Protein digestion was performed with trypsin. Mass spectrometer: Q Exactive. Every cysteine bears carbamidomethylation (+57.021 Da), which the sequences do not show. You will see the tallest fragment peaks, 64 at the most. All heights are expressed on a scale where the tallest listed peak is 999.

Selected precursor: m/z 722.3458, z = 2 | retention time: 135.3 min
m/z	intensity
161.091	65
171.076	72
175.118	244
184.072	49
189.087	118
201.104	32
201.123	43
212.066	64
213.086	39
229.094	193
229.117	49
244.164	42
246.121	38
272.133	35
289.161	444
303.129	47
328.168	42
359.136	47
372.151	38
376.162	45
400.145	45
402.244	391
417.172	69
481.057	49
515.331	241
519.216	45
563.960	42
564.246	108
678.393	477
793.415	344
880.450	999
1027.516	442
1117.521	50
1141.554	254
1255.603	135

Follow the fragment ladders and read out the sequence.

Precursor (2+) at m/z 722.3458: neutral mass 1442.677 Da.

From the C-terminus, the y series, with water plus one proton (19.018) as its origin:
y1 175.118: +156.100 = R
y 289.161: +114.043 = perhaps N, or G + G
y 402.244: +113.083 = L/I
y 515.331: +113.087 = L/I
y 678.393: +163.062 = Y
y 793.415: +115.022 = D
y 880.450: +87.035 = S
y 1027.516: +147.066 = F
y 1141.554: +114.038 = N
y 1255.603: +114.049 = N
Difference between MH+ and the last y ion: 188.08 = possibly G + M, or S + T

The b ions, taken from the N-terminus, build up from a proton (1.007):
b2 189.087: +188.080 = possibly G + M, or S + T
b3 303.129: +114.042 = N
b4 417.172: +114.043 = N
b5 564.246: +147.074 = F

So far the sequence reads <gap 188.080>NNFSDYLL<gap 114.043>R, with masses in place of the unread parts. Any L could be I.

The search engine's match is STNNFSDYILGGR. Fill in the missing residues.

ST weighs 188.080, for the gap of 188.080.
GG weighs 114.043, for the gap of 114.043.
Peptide mass: 1442.679 Da (calculated).

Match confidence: 99%
Peak annotations:
y8 880.450
y6 678.393
y3 289.161
y9 1027.516
y4 402.244
y7 793.415
y10 1141.554
y1 175.118
y5 515.331
int NN 229.094
y11 1255.603
b2 189.087
b5 564.246
b2-H2O 171.076
b4 417.172
a2 161.091
b3 303.129
b4-NH3 400.145
int NNF 376.162
y3-NH3 272.133